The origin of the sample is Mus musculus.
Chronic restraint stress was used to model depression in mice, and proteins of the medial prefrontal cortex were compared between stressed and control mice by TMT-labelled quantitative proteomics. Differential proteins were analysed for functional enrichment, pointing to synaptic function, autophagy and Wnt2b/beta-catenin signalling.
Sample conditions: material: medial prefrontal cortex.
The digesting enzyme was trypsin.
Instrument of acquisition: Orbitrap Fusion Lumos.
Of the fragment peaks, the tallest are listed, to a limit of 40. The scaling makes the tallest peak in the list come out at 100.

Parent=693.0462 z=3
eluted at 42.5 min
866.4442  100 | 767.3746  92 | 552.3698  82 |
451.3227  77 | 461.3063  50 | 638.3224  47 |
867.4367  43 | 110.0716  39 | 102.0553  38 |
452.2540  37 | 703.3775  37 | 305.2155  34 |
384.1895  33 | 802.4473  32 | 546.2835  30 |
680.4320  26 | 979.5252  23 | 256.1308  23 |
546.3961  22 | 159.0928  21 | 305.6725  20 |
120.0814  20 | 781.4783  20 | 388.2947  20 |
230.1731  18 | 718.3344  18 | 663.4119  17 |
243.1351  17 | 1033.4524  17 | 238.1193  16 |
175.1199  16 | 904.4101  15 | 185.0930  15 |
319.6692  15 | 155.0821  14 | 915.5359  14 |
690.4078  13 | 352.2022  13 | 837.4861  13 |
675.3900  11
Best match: (tmtpro)-M(ox)WEVLESTTQTK(tmtpro) (confidence 99%)
PTMs: a TMTpro tag on the N-terminus, oxidation on M1 and a TMTpro tag on K12; Intensity explained: 54%; Bonds covered: 8 of 11; Source protein: Spectrin beta chain, non-erythrocytic 1 (Sptbn1, Q62261); Position in protein: 1361-1372; Taxon: Mus musculus; Residues whose order the peaks leave open: W2-E3, E6-T8
Ion assignments: imm. E at 102.06, imm. W at 159.09, internal LE at 243.14, whole tag at 305.22, y1 at 451.32, b1 at 452.25, y2 at 552.37, y3 at 680.43, b3-CH4SO at 703.38, b3 at 767.37, y4 at 781.48, b4-CH4SO at 802.45, b4 at 866.44, b5-CH4SO at 915.54, b5 at 979.53